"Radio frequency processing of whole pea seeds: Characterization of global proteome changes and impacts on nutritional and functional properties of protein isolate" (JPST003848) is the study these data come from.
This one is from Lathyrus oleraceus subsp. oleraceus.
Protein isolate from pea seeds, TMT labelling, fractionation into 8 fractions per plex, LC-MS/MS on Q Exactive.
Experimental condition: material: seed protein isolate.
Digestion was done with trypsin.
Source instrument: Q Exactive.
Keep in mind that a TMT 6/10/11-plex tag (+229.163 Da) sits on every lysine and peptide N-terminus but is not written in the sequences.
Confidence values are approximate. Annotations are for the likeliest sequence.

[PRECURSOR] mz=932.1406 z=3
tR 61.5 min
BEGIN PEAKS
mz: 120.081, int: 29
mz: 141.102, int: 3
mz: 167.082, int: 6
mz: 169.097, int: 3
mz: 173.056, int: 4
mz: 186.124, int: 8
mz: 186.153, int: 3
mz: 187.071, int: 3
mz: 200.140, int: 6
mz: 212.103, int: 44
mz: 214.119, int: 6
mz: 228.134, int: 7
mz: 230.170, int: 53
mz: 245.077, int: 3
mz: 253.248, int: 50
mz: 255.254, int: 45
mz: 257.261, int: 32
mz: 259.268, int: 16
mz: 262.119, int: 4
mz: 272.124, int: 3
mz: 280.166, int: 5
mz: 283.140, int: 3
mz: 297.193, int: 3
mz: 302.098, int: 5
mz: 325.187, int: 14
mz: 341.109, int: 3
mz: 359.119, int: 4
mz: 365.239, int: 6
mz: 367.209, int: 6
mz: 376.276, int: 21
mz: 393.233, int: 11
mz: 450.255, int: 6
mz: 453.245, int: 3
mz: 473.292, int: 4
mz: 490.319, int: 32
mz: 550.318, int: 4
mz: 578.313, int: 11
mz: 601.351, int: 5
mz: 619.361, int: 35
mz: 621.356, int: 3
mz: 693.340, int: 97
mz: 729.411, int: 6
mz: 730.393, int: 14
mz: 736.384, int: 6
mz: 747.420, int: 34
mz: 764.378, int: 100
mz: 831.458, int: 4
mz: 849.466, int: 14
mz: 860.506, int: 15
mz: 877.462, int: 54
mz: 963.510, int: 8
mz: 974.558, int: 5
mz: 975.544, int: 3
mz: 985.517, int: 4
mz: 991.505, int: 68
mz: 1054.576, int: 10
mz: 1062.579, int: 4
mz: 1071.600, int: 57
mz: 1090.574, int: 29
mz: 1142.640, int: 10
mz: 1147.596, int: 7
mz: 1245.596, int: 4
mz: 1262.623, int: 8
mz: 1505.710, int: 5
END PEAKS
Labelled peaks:
- y1, 376.276
- y2, 490.319
- y3, 619.361
- y4, 747.420
- y5, 860.506
- y7, 1071.600
- y8, 1142.640
- b1, 393.233
- b2, 450.255
- b3, 578.313
- b4, 693.340
- b5, 764.378
- b6, 877.462
- b7, 991.505
- b8, 1090.574
- b9, 1147.596
- b10, 1262.623
- b13, 1505.710
- y2-NH3, 473.292
- y3-H2O, 601.351
- y4-H2O, 729.411
- y4-NH3, 730.393
- y7-NH3, 1054.576
- b10-NH3, 1245.596
- a1, 365.239
- a3, 550.318
- a5, 736.384
- a6, 849.466
- a7, 963.510
- a8, 1062.579
- internal AP-CO, 141.102
- internal AP, 169.097
- internal GD, 173.056
- internal NV-CO, 186.124
- internal DA, 187.071
- internal IN-CO, 200.140
- internal PN, 212.103
- internal NV, 214.119
- internal IN, 228.134
- internal DE, 245.077
- internal GGF, 262.119
- internal VGD, 272.124
- internal APN, 283.140
- internal GDE, 302.098
- internal PNI, 325.187
- internal GDEG, 359.119
- internal PNIQ, 453.245
- immonium F, 120.081
- whole tag, 230.170
Top hit: YGQDAINVGDEGGFAPNIQENK
Assignment confidence: 99%
Molecular formula: C116[13C]8H190N30[15N]2O41 | Theoretical neutral mass: 2793.3975 Da | Backbone bonds with an ion: 18 of 21 | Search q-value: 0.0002 | Protein match: phosphopyruvate hydratase (KIW84_031434, A0A9D4XT24) | Taxon: Pisum sativum | Measured neutral mass: 2793.400 Da | Residues whose order the peaks leave open: E11-G13, P16-N17